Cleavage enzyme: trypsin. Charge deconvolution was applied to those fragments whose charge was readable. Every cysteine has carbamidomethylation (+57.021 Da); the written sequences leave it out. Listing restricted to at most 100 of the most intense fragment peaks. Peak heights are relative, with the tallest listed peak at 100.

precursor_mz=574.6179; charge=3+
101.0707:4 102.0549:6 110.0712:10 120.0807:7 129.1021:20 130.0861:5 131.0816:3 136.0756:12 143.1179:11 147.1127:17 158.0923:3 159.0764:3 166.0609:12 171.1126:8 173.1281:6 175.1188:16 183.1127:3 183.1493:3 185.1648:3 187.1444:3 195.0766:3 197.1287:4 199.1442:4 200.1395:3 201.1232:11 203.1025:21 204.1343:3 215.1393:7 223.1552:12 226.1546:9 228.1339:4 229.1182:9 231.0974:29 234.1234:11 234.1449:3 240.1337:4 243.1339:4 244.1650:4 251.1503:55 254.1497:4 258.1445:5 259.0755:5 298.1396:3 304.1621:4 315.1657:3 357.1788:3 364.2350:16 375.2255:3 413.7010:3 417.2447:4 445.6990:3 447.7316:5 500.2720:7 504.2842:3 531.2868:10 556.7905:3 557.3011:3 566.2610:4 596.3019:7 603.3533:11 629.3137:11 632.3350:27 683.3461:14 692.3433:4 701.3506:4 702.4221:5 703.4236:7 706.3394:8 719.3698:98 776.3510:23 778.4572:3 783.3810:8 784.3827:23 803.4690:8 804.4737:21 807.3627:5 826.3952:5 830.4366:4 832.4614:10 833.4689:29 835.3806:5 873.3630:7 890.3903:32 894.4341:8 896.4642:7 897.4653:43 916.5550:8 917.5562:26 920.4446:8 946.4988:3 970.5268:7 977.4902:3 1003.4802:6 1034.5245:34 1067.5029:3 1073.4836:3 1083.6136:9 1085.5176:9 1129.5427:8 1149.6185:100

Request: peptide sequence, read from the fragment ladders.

Precursor: m/z 574.6179; charge: 3+; neutral mass: 1720.832 Da.

Reading the y ions from the C-terminus, with water plus a proton (19.018) as the start:
y1 175.1188: +156.1010 = R
y2 304.1621: +129.0433 = E
y3 417.2447: +113.0826 = L/I
y4 531.2868: +114.0421 = N
y5 632.3350: +101.0482 = T
y6 719.3698: +87.0348 = S
y7 832.4614: +113.0916 = L/I
y8 946.4988: +114.0374 = N
From: last y ion; to: whole peptide (MH+); difference: 775.34 = residues not identified by this step

Reading the b ions from the N-terminus, with a proton (1.007) as the start:
b2 258.1445: +257.1372 = a gap consistent with E + K, or R + T
b4 500.2720: +242.1275 = a gap consistent with E + L/I, or K + N
b5 629.3137: +129.0417 = E
b6 776.3510: +147.0373 = M(+15.99)
b7 890.3903: +114.0393 = N
b8 1003.4802: +113.0899 = L/I

From these steps alone: <257.1372><242.1275>EM(ox)NLSTNLER. Leu and Ile weigh the same, so both are written L.

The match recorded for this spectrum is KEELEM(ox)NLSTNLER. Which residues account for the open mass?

The gap of 257.1372 is KE, calculated 257.138.
The gap of 242.1275 is EL, calculated 242.127.
Total: 1720.830 Da calculated, 1720.832 Da from the precursor.

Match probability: 0.99
Fragment matches: 719.37 [y6] | 890.39 [b7] | 632.34 [y5] | 776.35 [b6] | 175.12 [y1] | 629.31 [b5] | 531.29 [y4] | 832.46 [y7] | 873.36 [b7-NH3] | 500.27 [b4] | 102.05 [E immonium] | 1003.48 [b8] | 826.40 [b7-CH4SO] | 258.14 [b2] | 701.35 [y6-H2O] | 240.13 [b2-H2O] | 304.16 [y2] | 417.24 [y3] | 445.70 [b7²⁺] | 1073.48 [b9-NH3] | 357.18 [int(NLE)] | 315.17 [b5²⁺] | 158.09 [y1-NH3] | 946.50 [y8]